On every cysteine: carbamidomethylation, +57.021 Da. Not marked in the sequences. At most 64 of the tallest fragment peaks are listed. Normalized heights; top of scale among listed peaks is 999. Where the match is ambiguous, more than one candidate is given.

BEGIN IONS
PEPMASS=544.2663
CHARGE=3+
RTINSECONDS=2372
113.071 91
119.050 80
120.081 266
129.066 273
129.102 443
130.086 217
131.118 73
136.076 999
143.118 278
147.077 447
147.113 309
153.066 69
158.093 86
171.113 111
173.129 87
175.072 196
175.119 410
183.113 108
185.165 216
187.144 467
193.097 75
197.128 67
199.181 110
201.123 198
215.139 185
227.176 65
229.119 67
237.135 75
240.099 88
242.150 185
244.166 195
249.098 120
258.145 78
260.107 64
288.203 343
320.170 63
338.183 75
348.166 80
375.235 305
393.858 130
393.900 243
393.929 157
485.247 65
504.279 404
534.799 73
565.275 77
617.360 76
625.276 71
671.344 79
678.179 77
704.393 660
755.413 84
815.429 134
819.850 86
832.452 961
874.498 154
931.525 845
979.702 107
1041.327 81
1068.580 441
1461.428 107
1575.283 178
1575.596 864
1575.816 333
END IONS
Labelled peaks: {"a2": 147.077, "y1-NH3": 158.093, "b2": 175.072, "y1": 175.119, "y2": 288.203, "y3": 375.235, "y4": 504.279, "y9 2+": 534.799, "y5": 617.360, "y6": 704.393, "y7-NH3": 815.429, "y7": 832.452, "y8": 931.525, "y9": 1068.580}
Proposed sequence: SSMQEHVQSIESLR
Assignment confidence: 99%
Mods: none
Elemental formula: C66H111N21O25S
Precursor error: -0.6 ppm
Bond coverage: 10 of 13
Protein: Putative rab6-interacting protein 2 (ERC protein 1) (A0A3Q0KGI4)
Taxon: Schistosoma mansoni

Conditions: Biological source: Schistosoma mansoni. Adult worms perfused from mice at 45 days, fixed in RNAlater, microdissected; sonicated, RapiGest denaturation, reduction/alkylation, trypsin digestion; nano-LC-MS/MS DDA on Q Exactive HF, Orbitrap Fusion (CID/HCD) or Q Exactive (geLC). Sample conditions: material: esophageal fragment; time: adult, 45 days after mouse infection. Protein digestion was performed with trypsin.